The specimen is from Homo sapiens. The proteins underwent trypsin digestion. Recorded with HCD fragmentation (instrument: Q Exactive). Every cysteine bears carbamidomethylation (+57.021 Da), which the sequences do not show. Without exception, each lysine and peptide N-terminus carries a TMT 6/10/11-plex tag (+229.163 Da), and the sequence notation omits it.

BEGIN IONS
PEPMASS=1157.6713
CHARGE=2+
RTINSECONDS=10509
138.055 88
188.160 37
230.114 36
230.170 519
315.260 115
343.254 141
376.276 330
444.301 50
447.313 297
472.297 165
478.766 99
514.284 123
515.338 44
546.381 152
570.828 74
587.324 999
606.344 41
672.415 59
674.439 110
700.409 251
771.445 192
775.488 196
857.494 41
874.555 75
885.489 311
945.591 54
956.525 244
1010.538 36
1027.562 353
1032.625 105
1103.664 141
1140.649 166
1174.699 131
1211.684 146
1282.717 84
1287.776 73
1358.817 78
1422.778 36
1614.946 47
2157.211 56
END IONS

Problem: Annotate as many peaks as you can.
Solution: {"y1 +K": 376.28, "y2 +A": 447.31, "y3 +V": 546.38, "y4 +Q": 674.44, "y5 +T": 775.49, "y6 +V": 874.56, "y7 +A": 945.59, "y8 +S": 1032.63, "y9 +A": 1103.66, "y10 +A": 1174.70, "y11 +L": 1287.78, "y12 +A": 1358.82, "y15 +ANA": 1614.95, "b1 +L": 343.25, "b2 +E": 472.30, "b3 +D": 587.32, "b4 +I": 700.41, "b5 +A": 771.45, "b6 +N": 885.49, "b7 +A": 956.53, "b8 +A": 1027.56, "b9 +L": 1140.65, "b10 +A": 1211.68, "b11 +A": 1282.72, "b8-NH3": 1010.54, "b13-H2O": 1422.78, "a1": 315.26, "a2": 444.30, "a4": 672.42, "a6": 857.49, "TQ internal": 230.11, "cleaved tag": 230.17}

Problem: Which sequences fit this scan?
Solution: LEDIANAALAASAVTQVAK [confident]

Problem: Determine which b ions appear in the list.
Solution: b1, b2, b3, b4, b5, b6, b7, b8, b9, b10 and b11.

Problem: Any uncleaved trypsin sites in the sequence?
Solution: No.

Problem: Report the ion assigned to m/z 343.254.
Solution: m/z 343.254 corresponds to b1, i.e. the first residue (L), charge 1+.

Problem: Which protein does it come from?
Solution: Sec1 family domain-containing protein 1 (SCFD1, Q8WVM8), residues 127 to 145.